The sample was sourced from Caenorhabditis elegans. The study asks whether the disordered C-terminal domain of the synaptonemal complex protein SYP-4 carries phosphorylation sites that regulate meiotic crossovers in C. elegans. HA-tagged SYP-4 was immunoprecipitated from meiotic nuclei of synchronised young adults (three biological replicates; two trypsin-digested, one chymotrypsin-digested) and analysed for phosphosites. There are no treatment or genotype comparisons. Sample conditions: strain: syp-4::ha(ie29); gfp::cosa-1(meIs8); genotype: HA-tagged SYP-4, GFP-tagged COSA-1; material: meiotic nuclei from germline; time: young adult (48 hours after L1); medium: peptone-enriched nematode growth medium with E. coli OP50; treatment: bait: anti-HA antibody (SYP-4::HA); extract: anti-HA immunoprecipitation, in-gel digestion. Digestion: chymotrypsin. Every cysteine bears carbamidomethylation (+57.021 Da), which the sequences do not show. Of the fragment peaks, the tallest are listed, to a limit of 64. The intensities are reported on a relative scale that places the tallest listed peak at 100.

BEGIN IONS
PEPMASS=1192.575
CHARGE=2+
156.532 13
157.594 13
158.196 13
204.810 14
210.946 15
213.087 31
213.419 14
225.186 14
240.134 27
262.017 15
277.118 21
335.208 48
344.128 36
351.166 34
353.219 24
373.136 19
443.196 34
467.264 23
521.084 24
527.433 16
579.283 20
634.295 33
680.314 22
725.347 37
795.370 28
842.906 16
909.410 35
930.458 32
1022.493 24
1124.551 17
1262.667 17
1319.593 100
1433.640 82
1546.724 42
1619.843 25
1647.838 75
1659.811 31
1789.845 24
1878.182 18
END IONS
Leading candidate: [-17.0265]-QKINEEIINPERAEPDMVEF (90%)
PTMs: cyclisation to pyroglutamate on the N-terminus | Protein match: Matrin-type domain-containing protein (prp-9, Q22469) | Organism: Caenorhabditis elegans | Order taken from the database: Q1-K2, P10-E14, P15-D16, M17-F20
Annotation:
ion	m/z
int(PD)	213.087
b2	240.134
y2-18	277.118
b3-18	335.208
int(PDM)	344.128
b3	353.219
int(NEE)	373.136
int(PDMV)	443.196
b4	467.264
b5-17	579.283
b6	725.347
b16^2+	930.458
y11	1319.593
y12	1433.640
y13	1546.724
a14	1619.843
b14	1647.838
y14	1659.811